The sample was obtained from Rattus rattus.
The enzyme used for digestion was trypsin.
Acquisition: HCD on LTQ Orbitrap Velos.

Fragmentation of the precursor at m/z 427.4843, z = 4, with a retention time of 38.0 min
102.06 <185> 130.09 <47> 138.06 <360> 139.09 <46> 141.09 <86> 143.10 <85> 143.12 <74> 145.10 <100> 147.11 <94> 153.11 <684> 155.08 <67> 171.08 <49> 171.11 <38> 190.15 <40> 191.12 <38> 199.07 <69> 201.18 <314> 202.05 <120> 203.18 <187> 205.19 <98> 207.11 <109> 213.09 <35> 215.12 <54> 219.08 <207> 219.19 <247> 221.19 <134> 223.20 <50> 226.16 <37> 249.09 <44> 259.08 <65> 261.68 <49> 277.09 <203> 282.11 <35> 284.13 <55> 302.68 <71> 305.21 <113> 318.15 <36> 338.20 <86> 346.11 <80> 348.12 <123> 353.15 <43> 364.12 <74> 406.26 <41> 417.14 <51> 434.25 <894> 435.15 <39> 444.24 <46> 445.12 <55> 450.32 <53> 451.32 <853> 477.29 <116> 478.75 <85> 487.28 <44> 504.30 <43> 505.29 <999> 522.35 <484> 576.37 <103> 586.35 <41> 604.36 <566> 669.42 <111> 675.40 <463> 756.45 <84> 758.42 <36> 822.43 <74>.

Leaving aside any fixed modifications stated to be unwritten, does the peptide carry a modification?
Yes. What should be reported: an iTRAQ 8-plex tag on the N-terminus, oxidation on M5 and an iTRAQ 8-plex tag on K10.

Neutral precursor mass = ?
1705.908 Da. Working: subtract the proton mass 1.00728 from the m/z, then multiply by 4.

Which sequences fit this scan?
(itraq8)-EAVAM(ox)ESFAK(itraq8) (high, 99%)

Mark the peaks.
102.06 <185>[Imm-E] 130.09 <47>[?] 138.06 <360>[?] 139.09 <46>[?] 141.09 <86>[?] 143.10 <85>[?] 143.12 <74>[int AV-CO] 145.10 <100>[?] 147.11 <94>[?] 153.11 <684>[?] 155.08 <67>[?] 171.08 <49>[?] 171.11 <38>[int AV] 190.15 <40>[?] 191.12 <38>[?] 199.07 <69>[?] 201.18 <314>[?] 202.05 <120>[?] 203.18 <187>[?] 205.19 <98>[?] 207.11 <109>[?] 213.09 <35>[?] 215.12 <54>[?] 219.08 <207>[int AM(ox)] 219.19 <247>[?] 221.19 <134>[?] 223.20 <50>[?] 226.16 <37>[y1 2+] 249.09 <44>[int M(ox)E-CO] 259.08 <65>[int M(ox)E-H2O] 261.68 <49>[y2 2+] 277.09 <203>[int M(ox)E] 282.11 <35>[?] 284.13 <55>[?] 302.68 <71>[?] 305.21 <113>[whole tag] 318.15 <36>[int VAM(ox)] 338.20 <86>[?] 346.11 <80>[int M(ox)ES-H2O] 348.12 <123>[int AM(ox)E] 353.15 <43>[?] 364.12 <74>[int M(ox)ES] 406.26 <41>[a1] 417.14 <51>[?] 434.25 <894>[b1] 435.15 <39>[int AM(ox)ES] 444.24 <46>[?] 445.12 <55>[?] 450.32 <53>[?] 451.32 <853>[y1] 477.29 <116>[a2] 478.75 <85>[?] 487.28 <44>[b2-H2O] 504.30 <43>[?] 505.29 <999>[b2] 522.35 <484>[y2] 576.37 <103>[a3] 586.35 <41>[b3-H2O] 604.36 <566>[b3] 669.42 <111>[y3] 675.40 <463>[b4] 756.45 <84>[y4] 758.42 <36>[b5-CH4SO] 822.43 <74>[b5].